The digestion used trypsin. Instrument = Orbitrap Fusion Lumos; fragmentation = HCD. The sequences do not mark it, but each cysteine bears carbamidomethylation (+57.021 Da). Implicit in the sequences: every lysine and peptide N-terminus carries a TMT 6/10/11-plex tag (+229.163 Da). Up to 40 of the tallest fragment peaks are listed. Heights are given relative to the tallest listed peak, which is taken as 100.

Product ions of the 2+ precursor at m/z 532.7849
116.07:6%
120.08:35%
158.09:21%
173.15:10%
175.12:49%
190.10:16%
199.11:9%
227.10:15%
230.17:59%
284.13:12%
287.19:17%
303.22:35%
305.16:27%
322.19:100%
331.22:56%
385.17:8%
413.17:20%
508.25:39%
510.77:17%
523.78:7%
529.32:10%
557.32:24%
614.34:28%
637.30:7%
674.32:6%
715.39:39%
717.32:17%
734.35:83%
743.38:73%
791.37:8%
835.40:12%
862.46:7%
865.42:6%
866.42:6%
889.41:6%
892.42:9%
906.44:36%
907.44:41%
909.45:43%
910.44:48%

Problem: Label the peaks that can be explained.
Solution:
175.12	y1
322.19	y2
508.25	y4
637.30	y5
734.35	y6
331.22	b1
557.32	b3
614.34	b4
743.38	b5
158.09	y1-NH3
305.16	y2-NH3
717.32	y6-NH3
303.22	a1
529.32	a3
715.39	a5
523.78	p-H2O^2+
199.11	int PE-CO
227.10	int PE
284.13	int PEG
413.17	int PEGE
120.08	imm(F)
230.17	tag ion

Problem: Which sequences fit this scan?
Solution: TPEGEFR
Reliability: 0.99

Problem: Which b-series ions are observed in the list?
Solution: b1, b3, b4 and b5.